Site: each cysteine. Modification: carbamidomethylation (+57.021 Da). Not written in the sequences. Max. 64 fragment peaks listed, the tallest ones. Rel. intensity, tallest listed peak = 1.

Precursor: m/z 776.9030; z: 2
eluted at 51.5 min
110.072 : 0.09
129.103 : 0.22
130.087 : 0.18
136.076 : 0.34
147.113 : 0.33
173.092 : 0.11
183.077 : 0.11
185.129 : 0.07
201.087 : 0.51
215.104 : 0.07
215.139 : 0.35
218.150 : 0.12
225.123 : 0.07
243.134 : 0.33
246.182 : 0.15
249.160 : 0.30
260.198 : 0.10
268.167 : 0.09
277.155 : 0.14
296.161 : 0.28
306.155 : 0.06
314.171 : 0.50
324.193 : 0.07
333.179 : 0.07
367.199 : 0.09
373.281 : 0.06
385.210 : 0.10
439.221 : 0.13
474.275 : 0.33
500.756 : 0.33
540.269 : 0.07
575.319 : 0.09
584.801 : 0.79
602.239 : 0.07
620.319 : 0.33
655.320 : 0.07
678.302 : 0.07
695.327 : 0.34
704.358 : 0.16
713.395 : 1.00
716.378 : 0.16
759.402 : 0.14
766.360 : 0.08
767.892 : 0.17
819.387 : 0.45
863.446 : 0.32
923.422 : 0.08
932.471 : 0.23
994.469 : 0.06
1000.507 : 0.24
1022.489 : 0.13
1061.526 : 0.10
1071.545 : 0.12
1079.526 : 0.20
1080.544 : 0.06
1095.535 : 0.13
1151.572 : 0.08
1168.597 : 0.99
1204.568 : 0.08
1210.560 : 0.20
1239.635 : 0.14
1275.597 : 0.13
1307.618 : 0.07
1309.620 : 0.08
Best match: EALAPAHFNQPMVK 0.99
PTMs: none
Monoisotopic mass: 1551.7868 Da
Matched intensity: 58%
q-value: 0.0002
From protein: Putative nitroreductase family protein (PBR_1659, D8DVQ1)
Assignments: 110.072 [immonium H], 129.103 [y1-18], 130.087 [y1-17], 147.113 [y1], 173.092 [a2], 183.077 [b2-18], 185.129 [internal AL], 201.087 [b2], 246.182 [y2], 296.161 [b3-18], 306.155 [internal PAH], 314.171 [b3], 367.199 [b4-18], 385.210 [b4], 474.275 [y4], 500.756 [y8^2+], 540.269 [b10^2+], 584.801 [y10^2+], 620.319 [y11^2+], 695.327 [internal PAHFNQ], 716.378 [y6], 767.892 [p-18^2+], 863.446 [y7], 1000.507 [y8], 1061.526 [b10-18], 1071.545 [y9], 1079.526 [b10], 1151.572 [y10-17], 1168.597 [y10], 1239.635 [y11], 1307.618 [b12]

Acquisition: The origin of the sample is Segatella baroniae B14. Sample conditions: strain: B14; material: cells; medium: M2-B. Peptides were generated by digestion with trypsin. The peptide ions were fragmented by HCD; the mass spectrometer was Q Exactive HF.